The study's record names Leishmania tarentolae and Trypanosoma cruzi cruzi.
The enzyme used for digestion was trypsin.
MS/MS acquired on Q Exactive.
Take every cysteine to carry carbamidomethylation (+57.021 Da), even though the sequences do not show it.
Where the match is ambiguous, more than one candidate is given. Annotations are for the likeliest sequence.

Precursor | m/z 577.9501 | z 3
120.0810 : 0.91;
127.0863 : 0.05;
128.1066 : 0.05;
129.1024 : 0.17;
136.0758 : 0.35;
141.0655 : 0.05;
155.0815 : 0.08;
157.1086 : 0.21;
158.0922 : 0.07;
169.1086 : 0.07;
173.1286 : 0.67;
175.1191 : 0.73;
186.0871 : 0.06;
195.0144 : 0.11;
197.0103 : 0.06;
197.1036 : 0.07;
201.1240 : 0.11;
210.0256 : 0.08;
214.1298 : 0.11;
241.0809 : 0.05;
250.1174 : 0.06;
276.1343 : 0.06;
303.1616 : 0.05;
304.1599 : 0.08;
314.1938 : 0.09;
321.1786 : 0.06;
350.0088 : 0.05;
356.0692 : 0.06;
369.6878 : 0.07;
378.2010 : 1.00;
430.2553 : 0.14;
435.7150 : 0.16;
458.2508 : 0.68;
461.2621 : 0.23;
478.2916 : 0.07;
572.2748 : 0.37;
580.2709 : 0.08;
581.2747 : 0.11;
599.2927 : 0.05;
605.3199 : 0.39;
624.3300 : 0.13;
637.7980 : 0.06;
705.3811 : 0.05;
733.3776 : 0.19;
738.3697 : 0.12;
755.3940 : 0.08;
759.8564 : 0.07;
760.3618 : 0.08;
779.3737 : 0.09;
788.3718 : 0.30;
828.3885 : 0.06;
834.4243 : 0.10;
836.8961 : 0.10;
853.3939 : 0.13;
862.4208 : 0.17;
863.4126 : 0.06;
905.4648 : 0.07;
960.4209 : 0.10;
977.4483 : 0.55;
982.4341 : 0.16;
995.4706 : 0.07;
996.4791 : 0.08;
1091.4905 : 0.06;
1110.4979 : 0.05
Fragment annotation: 175.1191 [y1] | 478.2916 [y3] | 321.1786 [y4(2+)] | 755.3940 [y5] | 378.2010 [y5(2+)] | 435.7150 [y6(2+)] | 637.7980 [y9(2+)] | 759.8564 [y11(2+)] | 788.3718 [y12(2+)] | 214.1298 [b2] | 458.2508 [b4] | 605.3199 [b5] | 303.1616 [b5(2+)] | 733.3776 [b6] | 862.4208 [b7] | 977.4483 [b8] | 1091.4905 [b9] | 157.1086 [y1-H2O] | 158.0922 [y1-NH3] | 314.1938 [y2-NH3] | 461.2621 [y3-NH3] | 624.3300 [y4-NH3] | 738.3697 [y5-NH3] | 369.6878 [y5-NH3(2+)] | 853.3939 [y6-NH3] | 982.4341 [y7-NH3] | 1110.4979 [y8-NH3] | 197.1036 [b2-NH3] | 960.4209 [b8-NH3] | 430.2553 [a4] | 705.3811 [a6] | 834.4243 [a7] | 572.2748 [p-NH3(3+)] | 127.0863 [int(GP-CO)] | 155.0815 [int(GP)] | 276.1343 [int(FQ)] | 120.0810 [immonium F] | 136.0758 [immonium Y] | 760.3618 [y11(2+)+i]
Possible identities:
1) RGPFFQEDNYFRR - 0.99
Mods: none
Formula: C79H110N24O21
Calculated mass: 1730.8277 Da
Cleavages seen: 10 of 12
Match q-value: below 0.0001
From protein: Uncharacterized protein (LtaPh_1507700, A0A640KDV4)
Position in protein: 170-182
Protein's organism: Leishmania tarentolae
Order not fixed by the main ion series: P3-F4, F11-R12